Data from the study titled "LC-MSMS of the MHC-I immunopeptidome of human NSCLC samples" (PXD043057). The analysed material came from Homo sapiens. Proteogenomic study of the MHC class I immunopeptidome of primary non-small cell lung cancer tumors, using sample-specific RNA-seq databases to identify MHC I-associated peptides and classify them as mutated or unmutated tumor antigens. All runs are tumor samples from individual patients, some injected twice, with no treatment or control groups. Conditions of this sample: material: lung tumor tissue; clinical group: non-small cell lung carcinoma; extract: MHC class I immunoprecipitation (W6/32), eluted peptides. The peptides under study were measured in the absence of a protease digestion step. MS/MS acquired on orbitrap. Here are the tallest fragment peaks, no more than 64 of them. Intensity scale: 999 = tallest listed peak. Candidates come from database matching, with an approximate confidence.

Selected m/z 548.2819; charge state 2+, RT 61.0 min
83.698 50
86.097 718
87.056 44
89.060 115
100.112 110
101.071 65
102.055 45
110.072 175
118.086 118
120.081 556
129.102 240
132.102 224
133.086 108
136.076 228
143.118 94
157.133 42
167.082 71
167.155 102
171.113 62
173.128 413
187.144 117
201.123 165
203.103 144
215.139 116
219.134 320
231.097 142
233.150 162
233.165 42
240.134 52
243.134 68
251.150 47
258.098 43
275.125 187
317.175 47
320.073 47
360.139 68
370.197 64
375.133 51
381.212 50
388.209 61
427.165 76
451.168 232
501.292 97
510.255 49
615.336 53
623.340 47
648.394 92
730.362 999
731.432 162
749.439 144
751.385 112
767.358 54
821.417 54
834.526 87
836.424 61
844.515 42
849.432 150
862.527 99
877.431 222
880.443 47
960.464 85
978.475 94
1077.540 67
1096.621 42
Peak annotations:
* 118.09 = y1+
* 219.13 = y2+
* 275.13 = b2+
* 388.21 = b3+
* 501.29 = b4+
* 251.15 = b4++
* 615.34 = b5+
* 730.36 = b6+
* 877.43 = b7+
* 978.48 = b8+
* 201.12 = y2-H2O+
* 370.20 = b3-H2O+
* 960.46 = b8-H2O+
* 849.43 = a7+
* 86.10 = imm(L/I)
* 87.06 = imm(N)
* 110.07 = imm(H)
* 120.08 = imm(F)
Best hit: HHLINDFTV, firm, 99%
Mods: none; Formula: C50H74N14O14; Precursor error: -1.5 ppm; Explained intensity: 48%; Protein match: C-terminal-binding protein 1 (CTBP1, Q13363); Location: 244-252